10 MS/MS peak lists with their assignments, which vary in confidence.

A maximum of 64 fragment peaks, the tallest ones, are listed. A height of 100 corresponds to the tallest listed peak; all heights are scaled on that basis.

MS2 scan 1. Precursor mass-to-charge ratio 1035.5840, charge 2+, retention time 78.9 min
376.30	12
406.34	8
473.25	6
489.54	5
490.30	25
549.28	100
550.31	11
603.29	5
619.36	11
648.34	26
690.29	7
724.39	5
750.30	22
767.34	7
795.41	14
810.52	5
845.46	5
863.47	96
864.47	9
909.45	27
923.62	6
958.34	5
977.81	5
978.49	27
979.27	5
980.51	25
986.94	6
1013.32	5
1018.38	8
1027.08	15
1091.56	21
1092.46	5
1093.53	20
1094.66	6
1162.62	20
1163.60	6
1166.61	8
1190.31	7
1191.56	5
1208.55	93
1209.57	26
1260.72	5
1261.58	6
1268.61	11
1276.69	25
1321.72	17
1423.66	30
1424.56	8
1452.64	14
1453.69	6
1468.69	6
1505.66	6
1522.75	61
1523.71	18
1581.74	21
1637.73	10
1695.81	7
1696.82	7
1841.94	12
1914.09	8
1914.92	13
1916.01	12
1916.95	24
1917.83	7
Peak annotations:
376.30  y1 +K(+229.16)
810.52  y5
923.62  y6 +L
1166.61  y8 +NE
603.29  b3 +(+229.16)-MLE
690.29  b4 +S
1018.38  b7 +ITN
1260.72  b9 +EL
Suggested sequence: (+229.16)-MLESITNELSLFSK(+229.16) (highly likely, 90%)
Organism: Homo sapiens

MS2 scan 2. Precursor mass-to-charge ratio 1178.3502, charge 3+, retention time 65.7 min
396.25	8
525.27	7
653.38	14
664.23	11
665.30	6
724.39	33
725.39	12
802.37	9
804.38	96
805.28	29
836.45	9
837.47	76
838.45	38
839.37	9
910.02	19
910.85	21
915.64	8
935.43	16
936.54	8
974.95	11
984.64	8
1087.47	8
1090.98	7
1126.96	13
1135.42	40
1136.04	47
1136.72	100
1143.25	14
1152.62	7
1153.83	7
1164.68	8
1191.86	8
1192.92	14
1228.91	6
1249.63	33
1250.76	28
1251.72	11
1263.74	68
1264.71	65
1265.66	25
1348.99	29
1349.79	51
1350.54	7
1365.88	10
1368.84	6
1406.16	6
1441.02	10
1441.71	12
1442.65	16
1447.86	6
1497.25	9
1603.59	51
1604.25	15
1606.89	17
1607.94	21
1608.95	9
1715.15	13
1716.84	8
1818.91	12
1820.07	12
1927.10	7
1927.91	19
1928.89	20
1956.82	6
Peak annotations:
984.64  y9
1152.62  y11 +PA
1249.63  y12 +P
1606.89  y13 +K(+229.16)
804.38  y13 2+
1818.91  y15 +PD
910.02  y15 2+
974.95  y16 2+ +E
1087.47  y18 2+ +PQ
1136.04  y19 2+ +P
1348.99  y23 2+
1441.02  y25 2+ +AL
525.27  b3 +(+229.16)-VPV
653.38  b4 +Q
724.39  b5 +A
837.47  b6 +L
1164.68  b9 +PMV
1263.74  b10 +V
1927.10  b16
725.39  b5 M+1
838.45  b6 M+1
1250.76  y12 M+1
1264.71  b10 M+1
1820.07  y15 M+1
Suggested sequence: (+229.16)-VPVQALPMVVPPQEPDK(+229.16)PPANVATTLPIR (highly likely, 90%)
Organism: Homo sapiens

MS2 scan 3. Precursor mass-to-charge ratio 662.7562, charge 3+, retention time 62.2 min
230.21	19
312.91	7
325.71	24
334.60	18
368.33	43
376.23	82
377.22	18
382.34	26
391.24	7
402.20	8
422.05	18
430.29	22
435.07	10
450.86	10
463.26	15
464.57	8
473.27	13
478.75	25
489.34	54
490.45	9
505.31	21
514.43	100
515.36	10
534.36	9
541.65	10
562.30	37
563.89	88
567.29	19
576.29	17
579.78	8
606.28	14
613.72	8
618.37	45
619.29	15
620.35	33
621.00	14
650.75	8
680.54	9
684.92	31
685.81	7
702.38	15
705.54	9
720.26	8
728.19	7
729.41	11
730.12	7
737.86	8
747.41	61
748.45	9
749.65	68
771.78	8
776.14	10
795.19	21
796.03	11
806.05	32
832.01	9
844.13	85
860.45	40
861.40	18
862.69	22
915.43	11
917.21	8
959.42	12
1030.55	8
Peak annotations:
376.23  y1 +K(+229.16)
489.34  y2 +L
618.37  y3 +E
747.41  y4 +E
860.45  y5 +L
959.42  y6 +V
1030.55  y7 +A
478.75  b5 2+
514.43  b6 2+ +A
563.89  b7 2+ +V
620.35  b8 2+ +L
684.92  b9 2+ +E
749.65  b10 2+ +E
806.05  b11 2+ +L
729.41  y4-H2O
505.31  b6-H2O 2+
377.22  y1 M+1
490.45  y2 M+1
619.29  y3 M+1
748.45  y4 M+1
861.40  y5 M+1
Suggested sequence: (+229.16)-K(+229.16)NAAIAVLEELK(+229.16) (almost certain, 99%)
Organism: Homo sapiens

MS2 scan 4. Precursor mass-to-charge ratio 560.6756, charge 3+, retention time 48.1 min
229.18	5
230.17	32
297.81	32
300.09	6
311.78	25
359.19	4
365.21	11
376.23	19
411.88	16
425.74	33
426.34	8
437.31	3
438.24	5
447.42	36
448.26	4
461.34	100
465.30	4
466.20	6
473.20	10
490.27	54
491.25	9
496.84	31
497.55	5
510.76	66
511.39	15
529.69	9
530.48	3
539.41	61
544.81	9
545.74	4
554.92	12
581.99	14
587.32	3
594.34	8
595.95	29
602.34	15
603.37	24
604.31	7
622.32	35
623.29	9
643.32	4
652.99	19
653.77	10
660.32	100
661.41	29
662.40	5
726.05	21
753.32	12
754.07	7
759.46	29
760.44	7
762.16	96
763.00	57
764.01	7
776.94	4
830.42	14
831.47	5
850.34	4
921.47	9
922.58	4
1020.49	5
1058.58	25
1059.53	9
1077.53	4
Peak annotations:
376.23  y1 +K(+229.16)
490.27  y2 +N
603.37  y3 +I
511.39  y7 2+
1077.53  b9
539.41  b9 2+
595.95  b10 2+ +I
652.99  b11 2+ +N
359.19  y1-NH3
473.20  a3 or y2-NH3
554.92  prec-H2O 3+
491.25  y2 M+1
604.31  y3 M+1
Suggested sequence: (+229.16)-LGTGTTAVFINK(+229.16) (almost certain, 98%)
Organism: Homo sapiens

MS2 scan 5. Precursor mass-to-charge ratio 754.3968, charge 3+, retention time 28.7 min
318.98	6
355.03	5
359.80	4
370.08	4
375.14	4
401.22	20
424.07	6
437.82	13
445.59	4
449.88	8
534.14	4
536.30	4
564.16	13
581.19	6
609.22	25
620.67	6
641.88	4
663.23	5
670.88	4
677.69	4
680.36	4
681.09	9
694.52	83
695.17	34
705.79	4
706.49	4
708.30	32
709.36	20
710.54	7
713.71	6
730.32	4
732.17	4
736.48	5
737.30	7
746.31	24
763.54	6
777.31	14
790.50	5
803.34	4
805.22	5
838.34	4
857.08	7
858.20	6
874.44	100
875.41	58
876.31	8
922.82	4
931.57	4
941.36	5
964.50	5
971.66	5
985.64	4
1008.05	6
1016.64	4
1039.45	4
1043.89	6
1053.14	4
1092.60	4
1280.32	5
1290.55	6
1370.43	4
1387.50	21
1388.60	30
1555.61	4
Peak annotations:
401.22  y3 +PER
708.30  y6 +PPL
964.50  y8 +QQ
1092.60  y9 +Q
1290.55  y11 +PT
1387.50  y12 +P
694.52  y12 2+
609.22  b3 +(+229.16)-QNH
746.31  b4 +H
437.82  b5 2+ +Q
777.31  b11 2+
1043.89  b16 2+
581.19  a3
874.44  b13 2+ or b5
Suggested sequence: (+229.16)-QNHHQPPTQQQPPLPER (almost certain, 99%)
Organism: Homo sapiens

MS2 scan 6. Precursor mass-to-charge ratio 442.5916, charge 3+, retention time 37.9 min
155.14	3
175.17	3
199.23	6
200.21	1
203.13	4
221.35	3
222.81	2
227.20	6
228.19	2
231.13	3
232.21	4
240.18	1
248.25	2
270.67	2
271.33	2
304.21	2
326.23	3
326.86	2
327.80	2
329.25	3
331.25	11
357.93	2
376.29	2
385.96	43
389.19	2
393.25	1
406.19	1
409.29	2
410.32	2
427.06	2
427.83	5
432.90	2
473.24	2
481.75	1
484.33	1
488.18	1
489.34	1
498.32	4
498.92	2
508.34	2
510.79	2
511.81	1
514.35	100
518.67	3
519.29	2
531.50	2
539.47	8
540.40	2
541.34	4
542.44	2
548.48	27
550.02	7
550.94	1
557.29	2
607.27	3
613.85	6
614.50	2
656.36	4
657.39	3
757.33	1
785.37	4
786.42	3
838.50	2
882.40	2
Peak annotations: none made
Suggested sequence: none found

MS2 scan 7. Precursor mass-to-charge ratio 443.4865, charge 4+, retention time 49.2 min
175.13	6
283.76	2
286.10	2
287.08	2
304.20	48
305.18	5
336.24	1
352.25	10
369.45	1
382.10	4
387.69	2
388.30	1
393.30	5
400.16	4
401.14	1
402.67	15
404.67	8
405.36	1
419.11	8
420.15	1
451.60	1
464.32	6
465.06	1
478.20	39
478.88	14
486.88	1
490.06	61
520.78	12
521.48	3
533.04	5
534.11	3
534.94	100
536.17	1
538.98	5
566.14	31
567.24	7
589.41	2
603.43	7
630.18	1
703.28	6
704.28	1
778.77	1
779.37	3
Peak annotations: none made
Suggested sequence: unassigned

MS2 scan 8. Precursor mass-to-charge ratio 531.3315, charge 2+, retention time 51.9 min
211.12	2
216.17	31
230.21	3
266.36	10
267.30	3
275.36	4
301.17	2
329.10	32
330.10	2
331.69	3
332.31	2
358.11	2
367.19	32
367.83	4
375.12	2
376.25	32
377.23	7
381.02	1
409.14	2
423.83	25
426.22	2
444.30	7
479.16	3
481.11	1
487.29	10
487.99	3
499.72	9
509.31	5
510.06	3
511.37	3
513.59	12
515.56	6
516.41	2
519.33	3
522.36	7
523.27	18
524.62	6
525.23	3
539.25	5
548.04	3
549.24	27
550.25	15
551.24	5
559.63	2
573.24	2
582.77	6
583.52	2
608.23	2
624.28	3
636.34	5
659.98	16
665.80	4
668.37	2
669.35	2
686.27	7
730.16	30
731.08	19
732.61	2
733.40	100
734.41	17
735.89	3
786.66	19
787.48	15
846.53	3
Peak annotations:
329.10  y3 +PGR
539.25  y5 +LP
367.19  b1 +(+229.16)-H
523.27  b2 +R
636.34  b3 +L
733.40  b4 +P
734.41  b4 M+1
Suggested sequence: (+229.16)-HRLPPGR (about even, 50%)

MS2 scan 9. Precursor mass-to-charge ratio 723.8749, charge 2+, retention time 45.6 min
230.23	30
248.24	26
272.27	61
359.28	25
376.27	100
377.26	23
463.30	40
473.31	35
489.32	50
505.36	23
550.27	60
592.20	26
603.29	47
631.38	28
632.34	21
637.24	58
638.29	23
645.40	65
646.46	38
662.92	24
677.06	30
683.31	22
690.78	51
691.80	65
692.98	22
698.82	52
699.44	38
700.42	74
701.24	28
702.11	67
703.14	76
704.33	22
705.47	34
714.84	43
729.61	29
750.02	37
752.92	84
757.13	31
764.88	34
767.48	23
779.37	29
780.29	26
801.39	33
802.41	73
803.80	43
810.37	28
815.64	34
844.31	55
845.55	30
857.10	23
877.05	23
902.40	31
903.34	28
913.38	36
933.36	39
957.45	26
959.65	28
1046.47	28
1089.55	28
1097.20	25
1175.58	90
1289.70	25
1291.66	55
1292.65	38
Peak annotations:
272.27  y2 +PR
645.40  y5 +MLE
815.64  y7 +AV
902.40  y8 +S
802.41  b6
933.36  b7 +M
1046.47  b8 +L
1175.58  b9 +E
714.84  prec-H2O 2+
Suggested sequence: (+229.16)-GEESAVMLEPR (about even, 60%)

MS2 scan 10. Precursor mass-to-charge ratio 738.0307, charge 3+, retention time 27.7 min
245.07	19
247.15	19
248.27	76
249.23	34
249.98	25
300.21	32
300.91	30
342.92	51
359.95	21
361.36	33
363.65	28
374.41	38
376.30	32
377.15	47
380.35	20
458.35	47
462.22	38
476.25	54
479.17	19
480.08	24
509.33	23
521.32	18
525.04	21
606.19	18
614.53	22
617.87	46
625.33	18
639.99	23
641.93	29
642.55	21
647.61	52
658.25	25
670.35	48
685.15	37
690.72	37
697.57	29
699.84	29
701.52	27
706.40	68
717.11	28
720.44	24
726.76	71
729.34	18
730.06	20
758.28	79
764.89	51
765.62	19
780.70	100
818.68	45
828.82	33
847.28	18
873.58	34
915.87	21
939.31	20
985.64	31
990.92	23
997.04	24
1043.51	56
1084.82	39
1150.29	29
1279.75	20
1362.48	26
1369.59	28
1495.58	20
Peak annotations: none made
Suggested sequence: none found

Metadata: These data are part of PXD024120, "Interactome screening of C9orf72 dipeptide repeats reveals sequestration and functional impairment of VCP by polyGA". Organism: Homo sapiens. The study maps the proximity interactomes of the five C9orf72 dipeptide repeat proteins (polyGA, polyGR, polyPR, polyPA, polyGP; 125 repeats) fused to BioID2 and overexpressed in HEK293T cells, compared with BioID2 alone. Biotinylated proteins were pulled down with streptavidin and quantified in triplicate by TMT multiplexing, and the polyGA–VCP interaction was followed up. The sample: strain: HEK293T; material: cells; extract: streptavidin pull-down of biotinylated proteins; mixed conditions: BioID2 alone, BioID2-polyGP, -polyGA, -polyPA, -polyGR, -polyPR, pools. Digest: trypsin. For these measurements the instrument was Orbitrap Fusion Lumos and fragmentation was done by CID. Fragment masses are of low resolution, good to about 0.5 m/z.